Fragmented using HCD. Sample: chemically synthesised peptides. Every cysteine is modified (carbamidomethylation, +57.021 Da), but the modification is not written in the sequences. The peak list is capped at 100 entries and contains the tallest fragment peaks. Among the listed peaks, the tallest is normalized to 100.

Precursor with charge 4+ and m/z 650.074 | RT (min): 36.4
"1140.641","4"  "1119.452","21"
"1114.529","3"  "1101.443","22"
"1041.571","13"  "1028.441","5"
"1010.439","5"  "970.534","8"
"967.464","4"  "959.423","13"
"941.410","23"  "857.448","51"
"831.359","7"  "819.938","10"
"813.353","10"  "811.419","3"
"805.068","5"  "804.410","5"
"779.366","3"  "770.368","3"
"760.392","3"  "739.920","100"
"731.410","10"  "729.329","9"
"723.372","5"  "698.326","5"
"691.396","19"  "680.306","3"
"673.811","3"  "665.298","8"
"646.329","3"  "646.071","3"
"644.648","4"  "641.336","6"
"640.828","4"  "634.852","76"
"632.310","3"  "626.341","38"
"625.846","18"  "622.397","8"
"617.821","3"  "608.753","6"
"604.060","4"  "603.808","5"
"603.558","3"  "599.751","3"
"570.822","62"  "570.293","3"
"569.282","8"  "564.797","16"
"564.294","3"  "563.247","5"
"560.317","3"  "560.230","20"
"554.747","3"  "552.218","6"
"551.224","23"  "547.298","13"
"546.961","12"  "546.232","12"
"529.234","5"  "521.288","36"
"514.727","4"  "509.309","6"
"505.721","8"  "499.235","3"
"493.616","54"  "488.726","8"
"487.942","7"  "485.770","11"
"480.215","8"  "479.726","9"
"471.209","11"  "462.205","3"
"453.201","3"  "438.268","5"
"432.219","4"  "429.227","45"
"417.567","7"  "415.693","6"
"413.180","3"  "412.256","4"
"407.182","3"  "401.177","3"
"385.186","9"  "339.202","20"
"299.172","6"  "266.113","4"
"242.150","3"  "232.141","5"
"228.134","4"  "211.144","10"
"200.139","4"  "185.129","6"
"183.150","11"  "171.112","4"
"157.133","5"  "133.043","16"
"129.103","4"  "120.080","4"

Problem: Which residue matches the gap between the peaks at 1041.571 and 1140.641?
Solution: The interval measures 99.070 and matches valine (V), residue mass 99.068.

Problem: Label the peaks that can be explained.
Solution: 739.920 is y14++; 634.852 is y12++; 570.822 is y11++; 493.616 is y14+++; 857.448 is y8; 429.227 is y8++; 626.341 is y12-NH3++; 521.288 is y10++; 551.224 is b9-H2O++; 941.410 is b8-H2O; 1101.443 is b9-H2O; 1119.452 is b9; 560.230 is b9++; 339.202 is int PLQ; 691.396 is y13++; 625.846 is y12-H2O++; 133.043 is imm C(cam); 547.298 is y15+++ iso1; 1041.571 is y10; 959.423 is b8; 546.961 is y15+++; 183.150 is int PL-CO; 471.209 is b8-H2O++; 485.770 is y9++; 211.144 is int PL; 813.353 is b7-H2O; 819.938 is y15++; 731.410 is y14-NH3++; 729.329 is b12++; 665.298 is b11++; 480.215 is b8++; 569.282 is b5-H2O; 622.397 is int PLQVAL; 970.534 is y9; 831.359 is b7; 185.129 is int AL; 509.309 is int PLQVA; 608.753 is b10++; 299.172 is int QVA; 698.326 is b6-H2O; 157.133 is int AL-CO; 603.808 is y21++++ iso1; 529.234 is int REDQ; 232.141 is y2; 804.410 is y21+++; 438.268 is int PLQV; 412.256 is int LQVA; 604.060 is y21++++ iso2; 266.113 is b3-H2O; 171.112 is int VA; 432.219 is y4; 1140.641 is y11; 228.134 is int QV; 120.080 is imm F; 200.139 is int KA; 413.180 is b4-H2O; 499.235 is int QCPL; 603.558 is y21++++; 407.182 is b7-H2O++; 560.317 is y5; 760.392 is y7; 242.150 is int LQ; 401.177 is int RED; 599.751 is b10-H2O++; 811.419 is y15-NH3++

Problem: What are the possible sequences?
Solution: EGPFREDQCPLQVALPAEKAEGR (0.99)